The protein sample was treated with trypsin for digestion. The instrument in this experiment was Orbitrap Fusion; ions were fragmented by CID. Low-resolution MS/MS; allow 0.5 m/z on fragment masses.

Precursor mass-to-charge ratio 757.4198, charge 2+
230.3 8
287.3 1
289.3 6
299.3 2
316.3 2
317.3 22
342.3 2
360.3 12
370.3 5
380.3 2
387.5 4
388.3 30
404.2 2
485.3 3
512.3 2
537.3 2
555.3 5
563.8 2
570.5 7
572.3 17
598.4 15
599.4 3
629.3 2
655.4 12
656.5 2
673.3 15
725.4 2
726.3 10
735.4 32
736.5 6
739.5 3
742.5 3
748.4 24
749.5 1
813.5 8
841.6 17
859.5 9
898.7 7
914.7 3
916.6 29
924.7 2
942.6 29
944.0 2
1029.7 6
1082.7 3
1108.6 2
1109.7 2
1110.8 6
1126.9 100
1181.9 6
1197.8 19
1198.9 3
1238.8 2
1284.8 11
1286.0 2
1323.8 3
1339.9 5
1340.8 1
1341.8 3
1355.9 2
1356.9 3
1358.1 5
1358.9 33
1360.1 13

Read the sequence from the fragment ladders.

Precursor m/z 757.4198, charge 2+, neutral mass 1512.825 Da.

y ladder, read from the C-terminal end, beginning with water plus a proton (19.018):
y ion 404.2: +385.2 = a stretch of undetermined residues
y ion 572.3: +168.1 = a gap, perhaps A + P
y ion 673.3: +101.0 = T
y ion 859.5: +186.2 = W
y ion 916.6: +57.1 = G
y ion 1029.7: +113.1 = L/I
y ion 1126.9: +97.2 = P
y ion 1197.8: +70.9 = A
Step from the final y ion to the whole peptide (MH+): 316.0 = S with the terminal +229.16

Series: b; read from: N-terminus; start: a proton (1.007):
b1 317.3: +316.3 = S with the terminal +229.16
b2 388.3: +71.0 = A
b3 485.3: +97.0 = P
b4 598.4: +113.1 = L/I
b5 655.4: +57.0 = G
b6 841.6: +186.2 = W
b7 942.6: +101.0 = T
b9 1110.8: +168.2 = a gap, perhaps A + P
b10 1181.9: +71.1 = A
b11 1238.8: +56.9 = G
b12 1339.9: +101.1 = T
The gap from the last b ion to the whole peptide (MH+, less water) is 155.9, which corresponds to R

Together the steps give [+229.1629]-SAPLGWT(168.2 Da)AGTR, with each open stretch written as its mass. Any L could be I.

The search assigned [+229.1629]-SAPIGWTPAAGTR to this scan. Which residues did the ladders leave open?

168.2: PA, 168.090 by calculation
Its calculated mass is 1512.825 Da, and the precursor gives 1512.825.

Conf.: 99%
Assigned peaks: 404.2 y4, 572.3 y6, 673.3 y7, 859.5 y8, 916.6 y9, 1029.7 y10, 1126.9 y11, 1197.8 y12, 317.3 b1, 388.3 b2, 485.3 b3, 598.4 b4, 655.4 b5, 841.6 b6, 942.6 b7, 1110.8 b9, 1181.9 b10, 1238.8 b11, 1339.9 b12, 1108.6 y11-H2O, 370.3 b2-H2O, 924.7 b7-H2O, 289.3 a1, 360.3 a2, 570.5 a4, 813.5 a6, 1082.7 a9, 748.4 prec-H2O^2+, 1198.9 y12 13C, 1340.8 b12 13C